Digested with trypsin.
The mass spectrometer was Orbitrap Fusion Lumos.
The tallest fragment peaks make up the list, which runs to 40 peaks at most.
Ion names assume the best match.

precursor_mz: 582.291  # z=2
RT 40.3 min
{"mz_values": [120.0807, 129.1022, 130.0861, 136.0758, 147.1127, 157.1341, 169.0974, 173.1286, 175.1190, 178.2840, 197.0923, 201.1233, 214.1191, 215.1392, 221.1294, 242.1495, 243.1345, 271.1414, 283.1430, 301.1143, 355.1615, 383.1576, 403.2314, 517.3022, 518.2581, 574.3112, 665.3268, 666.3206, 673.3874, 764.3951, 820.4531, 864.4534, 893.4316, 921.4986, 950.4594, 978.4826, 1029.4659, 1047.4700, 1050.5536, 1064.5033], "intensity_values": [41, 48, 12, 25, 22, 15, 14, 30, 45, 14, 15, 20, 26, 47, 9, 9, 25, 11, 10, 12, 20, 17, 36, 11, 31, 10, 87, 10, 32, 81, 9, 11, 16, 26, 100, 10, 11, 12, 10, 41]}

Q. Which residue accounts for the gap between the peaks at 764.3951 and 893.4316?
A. Gap: 129.0365 | Match: glutamate (E) | Residue mass: 129.0426

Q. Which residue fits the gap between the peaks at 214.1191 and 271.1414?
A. A residue mass of 57.0215, that of glycine (G), matches the observed gap of 57.0223.

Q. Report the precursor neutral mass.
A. First m/z − 1.00728, then × 2: 1162.567 Da.

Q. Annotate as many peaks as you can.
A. 950.4594 y8+ | 665.3268 y5+ | 764.3951 y6+ | 175.1190 y1+ | 120.0807 imm. F | 1064.5033 y9+ | 403.2314 y3+ | 518.2581 y4+ | 214.1191 b2+ | 383.1576 b4-NH3+ | 893.4316 y7+ | 197.0923 b2-NH3+ | 1047.4700 y9-NH3+ | 301.1143 internal NGE | 271.1414 b3+

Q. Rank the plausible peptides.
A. VNGEVFDLDR, probability 99%

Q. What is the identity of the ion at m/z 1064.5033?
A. m/z 1064.5033 is due to y9+, that is, the last 9 residues (NGEVFDLDR), charge 1+.

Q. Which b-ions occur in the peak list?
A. b2 and b3.

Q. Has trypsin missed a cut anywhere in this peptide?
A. The peptide contains none.

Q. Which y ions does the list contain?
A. y1, y3, y4, y5, y6, y7, y8 and y9.